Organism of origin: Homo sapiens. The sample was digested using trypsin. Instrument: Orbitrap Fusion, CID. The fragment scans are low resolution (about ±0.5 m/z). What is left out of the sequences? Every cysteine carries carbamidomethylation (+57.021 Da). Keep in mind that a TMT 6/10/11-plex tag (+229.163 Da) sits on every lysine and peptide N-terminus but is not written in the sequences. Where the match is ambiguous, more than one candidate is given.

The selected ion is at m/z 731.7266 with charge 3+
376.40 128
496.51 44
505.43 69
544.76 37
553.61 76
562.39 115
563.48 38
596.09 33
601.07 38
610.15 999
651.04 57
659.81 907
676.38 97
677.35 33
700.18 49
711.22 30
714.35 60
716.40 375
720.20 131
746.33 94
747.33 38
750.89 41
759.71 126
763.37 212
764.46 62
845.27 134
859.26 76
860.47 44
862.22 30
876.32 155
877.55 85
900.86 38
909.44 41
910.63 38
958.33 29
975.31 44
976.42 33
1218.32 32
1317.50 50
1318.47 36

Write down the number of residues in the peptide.
Length: 16 residues.

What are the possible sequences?
SGTNCLENLVISNGEK (prob. 99%)

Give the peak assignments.
| m/z | ion |
|---|---|
| 376.40 | y1 +K |
| 505.43 | y2 +E |
| 562.39 | y3 +G |
| 676.38 | y4 +N |
| 763.37 | y5 +S |
| 876.32 | y6 +I |
| 862.22 | b6 |
| 610.15 | b9^2 +ENL |
| 1317.50 | b10 +V |
| 659.81 | b10^2 |
| 759.71 | b12^2 +IS |
| 909.44 | b15^2 +NGE |
| 746.33 | y5-NH3 |
| 845.27 | b14^2 or b6-NH3 |
| 563.48 | y3+i |
| 677.35 | y4+i |
| 747.33 | y5-NH3+i |
| 764.46 | y5+i |
| 1318.47 | b10+i |

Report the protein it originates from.
Brefeldin A-inhibited guanine nucleotide-exchange protein 2 (ARFGEF2, Q9Y6D5), residues 1446 to 1461.

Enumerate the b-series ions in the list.
b6, b9, b10, b12 and b15.

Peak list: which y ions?
y1, y2, y3, y4, y5 and y6.